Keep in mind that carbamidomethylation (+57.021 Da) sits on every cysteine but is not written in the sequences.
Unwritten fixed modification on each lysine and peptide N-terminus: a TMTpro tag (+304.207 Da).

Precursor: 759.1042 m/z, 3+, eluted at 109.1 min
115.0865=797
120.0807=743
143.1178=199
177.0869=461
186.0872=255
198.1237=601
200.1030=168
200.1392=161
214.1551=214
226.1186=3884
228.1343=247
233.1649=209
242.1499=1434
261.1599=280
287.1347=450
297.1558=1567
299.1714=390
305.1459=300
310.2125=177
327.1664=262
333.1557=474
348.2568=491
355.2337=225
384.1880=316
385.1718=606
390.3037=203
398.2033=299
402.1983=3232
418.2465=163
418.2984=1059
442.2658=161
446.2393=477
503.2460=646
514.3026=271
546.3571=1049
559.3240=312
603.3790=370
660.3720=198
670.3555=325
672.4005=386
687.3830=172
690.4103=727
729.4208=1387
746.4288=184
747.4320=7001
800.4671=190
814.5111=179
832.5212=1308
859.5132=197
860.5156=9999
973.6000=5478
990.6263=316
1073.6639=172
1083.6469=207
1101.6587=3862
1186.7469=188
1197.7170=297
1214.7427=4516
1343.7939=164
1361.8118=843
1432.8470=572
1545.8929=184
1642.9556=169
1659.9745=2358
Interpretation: IQGSGILQLFANLLTPQAS, 99%
Calculated mass: 2274.2908 Da
Error: -0.0 ppm
Share of listed intensity explained: 93%
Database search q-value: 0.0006
Precursor neutral mass: 2274.291 Da
Peak assignments: 120.0807 [imm. F], 177.0869 [y2], 186.0872 [int QG], 198.1237 [int PQ-CO], 200.1030 [int QA], 200.1392 [int NL-CO], 214.1551 [int LQ-CO], 226.1186 [int PQ], 228.1343 [int NL], 233.1649 [int LF-CO], 242.1499 [int LQ], 261.1599 [int LF], 287.1347 [y3-H2O], 297.1558 [int PQA], 299.1714 [int ANL], 305.1459 [y3], 327.1664 [int TPQ], 333.1557 [int FAN], 355.2337 [int ILQ], 384.1880 [y4-H2O], 385.1718 [y4-NH3], 390.3037 [a1], 398.2033 [int TPQA], 402.1983 [y4], 418.2984 [b1], 442.2658 [int NLLT], 446.2393 [int LFAN], 503.2460 [y5], 546.3571 [b2], 603.3790 [b3], 672.4005 [b4-H2O], 690.4103 [b4], 729.4208 [y7], 747.4320 [b5], 832.5212 [a6], 860.5156 [b6], 973.6000 [b7], 1073.6639 [a8], 1083.6469 [b8-H2O], 1101.6587 [b8], 1186.7469 [a9], 1197.7170 [b9-NH3], 1214.7427 [b9], 1343.7939 [b10-H2O], 1361.8118 [b10], 1432.8470 [b11], 1642.9556 [b13-NH3], 1659.9745 [b13]

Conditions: Organism(s): Rattus norvegicus. Recorded for this sample: material: hippocampus; time: aged (70 weeks old at start); tmt mix: ethanol gavage and water gavage rats; fraction: 13. Proteolysis: trypsin. Mass spectrometer used: Q Exactive HF.